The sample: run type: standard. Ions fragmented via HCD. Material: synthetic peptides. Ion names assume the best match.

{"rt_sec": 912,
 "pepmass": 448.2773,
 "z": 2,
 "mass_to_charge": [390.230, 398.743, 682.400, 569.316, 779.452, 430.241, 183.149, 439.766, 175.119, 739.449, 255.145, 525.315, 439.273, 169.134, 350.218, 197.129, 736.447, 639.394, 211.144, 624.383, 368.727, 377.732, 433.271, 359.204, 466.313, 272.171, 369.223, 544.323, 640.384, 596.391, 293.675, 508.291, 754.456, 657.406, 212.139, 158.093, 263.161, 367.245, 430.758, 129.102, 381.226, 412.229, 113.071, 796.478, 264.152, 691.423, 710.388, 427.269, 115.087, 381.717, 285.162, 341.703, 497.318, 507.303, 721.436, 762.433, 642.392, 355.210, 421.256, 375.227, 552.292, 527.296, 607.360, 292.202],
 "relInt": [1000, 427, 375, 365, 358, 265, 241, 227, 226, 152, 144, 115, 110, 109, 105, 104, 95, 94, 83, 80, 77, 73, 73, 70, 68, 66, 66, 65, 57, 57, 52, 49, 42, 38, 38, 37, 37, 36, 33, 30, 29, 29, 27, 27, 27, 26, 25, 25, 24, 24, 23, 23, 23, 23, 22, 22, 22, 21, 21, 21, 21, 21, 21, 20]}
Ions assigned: {"175.119": "y1+ +R", "272.171": "y2+ +P", "359.204": "y3+ +S", "430.241": "y4+ +A", "293.675": "y5++ +R", "350.218": "y6++ +I", "796.478": "y7+ +P", "398.743": "y7++", "197.129": "b2+ +VP", "466.313": "b4+ +IR", "624.383": "b6+ +AS", "721.436": "b7+ +P", "158.093": "y1-NH3+", "255.145": "y2-NH3+", "412.229": "y4-H2O+", "569.316": "y5-NH3+", "285.162": "y5-NH3++", "682.400": "y6-NH3+", "341.703": "y6-NH3++", "779.452": "y7-NH3+", "390.230": "y7-NH3++", "292.202": "b3-H2O+", "607.360": "b6-NH3+", "169.134": "a2+", "596.391": "a6+", "439.273": "prec-H2O++", "439.766": "prec-NH3++", "183.149": "int(PI-CO)", "211.144": "int(PI)", "367.245": "int(PIR)", "525.315": "int(PIRAS)"}
Candidate: VPIRASPR [confident, 99%]
Mods: none; Monoisotopic mass: 894.5399 Da; Precursor mass error: +0.1 ppm; Stretches of unproven order: none